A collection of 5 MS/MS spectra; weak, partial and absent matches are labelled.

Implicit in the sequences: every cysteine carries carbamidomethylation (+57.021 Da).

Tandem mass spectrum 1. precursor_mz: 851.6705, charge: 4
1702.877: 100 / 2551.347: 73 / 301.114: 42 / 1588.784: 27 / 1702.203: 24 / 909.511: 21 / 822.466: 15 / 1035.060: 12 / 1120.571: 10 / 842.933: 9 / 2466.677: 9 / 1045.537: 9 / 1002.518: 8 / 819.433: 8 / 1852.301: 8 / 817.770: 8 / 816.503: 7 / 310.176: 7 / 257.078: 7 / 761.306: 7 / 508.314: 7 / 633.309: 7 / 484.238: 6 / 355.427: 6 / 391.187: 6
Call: NDALGADPCHLINDDKNVIAANYSGGSIVVYK
Match confidence: tentative, 60%
Close rivals: none close
Matched peaks: b(3) 301.114, y(2) 310.176, y(4) 508.314, y(16)-NH3++ 819.433, y(8) 822.466, y(9) 909.511, y(21)++ 1120.571

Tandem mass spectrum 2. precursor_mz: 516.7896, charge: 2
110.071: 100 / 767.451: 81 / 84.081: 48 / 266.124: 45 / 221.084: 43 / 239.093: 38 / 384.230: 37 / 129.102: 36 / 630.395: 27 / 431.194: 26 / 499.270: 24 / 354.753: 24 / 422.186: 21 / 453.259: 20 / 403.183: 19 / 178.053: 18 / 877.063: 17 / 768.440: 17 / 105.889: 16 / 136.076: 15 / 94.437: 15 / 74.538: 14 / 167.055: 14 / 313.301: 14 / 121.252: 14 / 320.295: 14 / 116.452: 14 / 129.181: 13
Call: GAHHITLQR
Match confidence: doubtful, 30%
Close rivals: none close
Matched peaks: imm H 110.071, b(3) 266.124, y(6)++ 384.230, b(4) 403.183, y(5) 630.395, y(6) 767.451

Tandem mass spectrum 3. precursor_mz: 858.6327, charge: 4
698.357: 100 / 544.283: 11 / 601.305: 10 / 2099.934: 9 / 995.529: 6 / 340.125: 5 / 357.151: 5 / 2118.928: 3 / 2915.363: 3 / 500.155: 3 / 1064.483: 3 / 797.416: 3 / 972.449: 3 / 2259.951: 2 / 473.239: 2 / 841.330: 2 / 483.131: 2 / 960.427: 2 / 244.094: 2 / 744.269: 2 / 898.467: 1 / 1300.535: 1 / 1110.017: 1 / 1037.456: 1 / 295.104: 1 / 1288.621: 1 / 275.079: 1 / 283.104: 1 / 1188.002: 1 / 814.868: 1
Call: ENGGCPFLDADKDGVLDKDDDCPTVPGPASNR
Match confidence: fairly confident, 90%
Close rivals: none close
Precursor error: -0.7 ppm | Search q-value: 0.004
Matched peaks: b(2) 244.094, internal GGC 275.079, b(3)-H2O 283.104, b(4)-H2O 340.125, internal PFLD 473.239, b(5)-H2O 500.155, y(5) 544.283, y(6) 601.305, y(7) 698.357, b(7)-H2O 744.269, y(15)++ 814.868, y(9) 898.467, y(10) 995.529, y(20)++ 1064.483, b(21)-NH3 2259.951

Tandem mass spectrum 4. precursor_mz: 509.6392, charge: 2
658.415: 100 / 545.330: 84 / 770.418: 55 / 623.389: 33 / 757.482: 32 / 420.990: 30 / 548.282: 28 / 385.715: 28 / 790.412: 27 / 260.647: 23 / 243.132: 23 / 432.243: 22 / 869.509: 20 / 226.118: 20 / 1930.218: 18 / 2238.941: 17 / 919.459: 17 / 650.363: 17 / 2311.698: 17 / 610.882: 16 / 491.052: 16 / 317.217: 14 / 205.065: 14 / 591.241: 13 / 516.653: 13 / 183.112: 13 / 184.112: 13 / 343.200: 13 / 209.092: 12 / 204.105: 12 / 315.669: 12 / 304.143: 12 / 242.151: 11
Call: unidentified

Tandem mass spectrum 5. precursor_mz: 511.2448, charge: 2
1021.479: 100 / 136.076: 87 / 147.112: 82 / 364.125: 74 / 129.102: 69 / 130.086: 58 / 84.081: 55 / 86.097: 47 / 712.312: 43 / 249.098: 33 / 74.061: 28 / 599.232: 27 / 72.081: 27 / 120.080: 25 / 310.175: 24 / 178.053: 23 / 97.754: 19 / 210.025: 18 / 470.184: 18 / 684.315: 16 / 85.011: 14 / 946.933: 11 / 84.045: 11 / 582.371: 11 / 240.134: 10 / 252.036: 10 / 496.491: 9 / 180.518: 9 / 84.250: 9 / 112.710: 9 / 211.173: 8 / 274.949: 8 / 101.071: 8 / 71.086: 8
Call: unassigned

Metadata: Taxonomy: Flavobacterium johnsoniae. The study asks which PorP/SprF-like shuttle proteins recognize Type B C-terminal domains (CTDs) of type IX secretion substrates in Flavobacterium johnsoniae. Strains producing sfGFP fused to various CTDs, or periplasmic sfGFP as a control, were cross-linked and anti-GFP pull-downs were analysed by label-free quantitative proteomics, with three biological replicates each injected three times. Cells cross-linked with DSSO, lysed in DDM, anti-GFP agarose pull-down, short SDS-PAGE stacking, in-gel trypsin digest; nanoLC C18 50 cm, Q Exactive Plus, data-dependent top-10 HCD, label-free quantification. Protein cleavage by trypsin. Tandem mass spectra were obtained on Q Exactive Plus. Note that fragments of known charge are reported as if singly charged.